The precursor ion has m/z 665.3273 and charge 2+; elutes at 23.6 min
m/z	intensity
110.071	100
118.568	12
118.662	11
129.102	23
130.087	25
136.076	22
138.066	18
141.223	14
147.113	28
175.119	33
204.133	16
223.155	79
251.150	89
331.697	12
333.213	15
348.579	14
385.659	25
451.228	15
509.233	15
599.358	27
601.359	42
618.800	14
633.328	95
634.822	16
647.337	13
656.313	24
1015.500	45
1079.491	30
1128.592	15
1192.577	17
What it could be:
* HLEENM[Oxidation]QVSVK - very high, 99%
Modified residues: oxidation on M6 | Formula: C55H92N16O20S | Calculated monoisotopic mass: 1328.6395 Da | Matched intensity: 69% | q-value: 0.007 | Precursor neutral mass: 1328.640 Da | Residues the ladder does not order: N5-M6, Q7-V8, S9-V10
Explained peaks: 110.071 (imm H), 129.102 (y1-H2O), 130.087 (y1-NH3), 147.113 (y1), 223.155 (a2), 251.150 (b2), 333.213 (y3), 385.659 (b6++), 509.233 (b4), 633.328 (precursor-CH4SO++), 656.313 (precursor-H2O++), 1015.500 (y9-CH4SO), 1079.491 (y9), 1128.592 (y10-CH4SO), 1192.577 (y10)

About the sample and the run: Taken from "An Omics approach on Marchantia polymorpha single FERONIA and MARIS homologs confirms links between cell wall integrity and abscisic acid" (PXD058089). The analysed material came from Marchantia polymorpha. Experimental condition: run type: fraction series; material: thallus with rhizoids; pooled conditions: Tak-1, Tak-2, Mpfer-1, Mpmri-1; extract: strong cation exchange fractionation; fraction: SCX fraction 7. Digestion protease: trypsin. Data were collected with HCD fragmentation on Q Exactive Plus.